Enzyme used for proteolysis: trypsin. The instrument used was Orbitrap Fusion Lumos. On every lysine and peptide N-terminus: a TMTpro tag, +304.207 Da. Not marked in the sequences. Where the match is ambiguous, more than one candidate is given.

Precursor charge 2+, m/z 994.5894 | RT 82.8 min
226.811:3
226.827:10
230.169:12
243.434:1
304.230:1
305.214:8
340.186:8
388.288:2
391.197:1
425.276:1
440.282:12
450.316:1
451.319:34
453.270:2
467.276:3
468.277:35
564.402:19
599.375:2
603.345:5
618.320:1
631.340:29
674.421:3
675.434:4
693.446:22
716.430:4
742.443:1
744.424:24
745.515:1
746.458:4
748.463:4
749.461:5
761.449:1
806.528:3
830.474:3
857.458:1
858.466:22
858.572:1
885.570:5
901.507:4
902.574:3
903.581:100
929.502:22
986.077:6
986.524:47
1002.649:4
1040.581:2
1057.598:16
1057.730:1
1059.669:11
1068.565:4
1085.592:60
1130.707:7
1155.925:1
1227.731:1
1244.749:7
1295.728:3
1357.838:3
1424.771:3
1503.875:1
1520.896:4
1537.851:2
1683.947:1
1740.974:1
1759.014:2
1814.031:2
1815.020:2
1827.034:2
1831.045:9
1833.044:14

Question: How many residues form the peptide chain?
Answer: The peptide has 12 residues.

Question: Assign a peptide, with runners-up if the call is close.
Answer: YYLNAGVPIEIK
Chance of being right: 0.99

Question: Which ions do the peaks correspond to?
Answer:
  305.214 tag ion
  340.186 internal-PIE
  391.197 internal-YLN
  440.282 a1
  451.319 y1
  453.270 internal-PIEI
  468.277 b1
  564.402 y2
  603.345 a2
  631.340 b2
  675.434 y3-H2O
  693.446 y3
  716.430 a3
  744.424 b3
  806.528 y4
  830.474 a4
  858.466 b4
  885.570 y5-H2O
  901.507 a5
  903.581 y5
  929.502 b5
  986.077 p-NH3 2+
  986.524 b6
  1002.649 y6
  1057.598 a7
  1059.669 y7
  1068.565 b7-NH3
  1085.592 b7
  1130.707 y8
  1227.731 y9-NH3
  1244.749 y9
  1295.728 b9
  1357.838 y10
  1424.771 b10
  1503.875 y11-NH3
  1520.896 y11
  1537.851 b11

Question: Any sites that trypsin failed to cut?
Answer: No missed cleavages.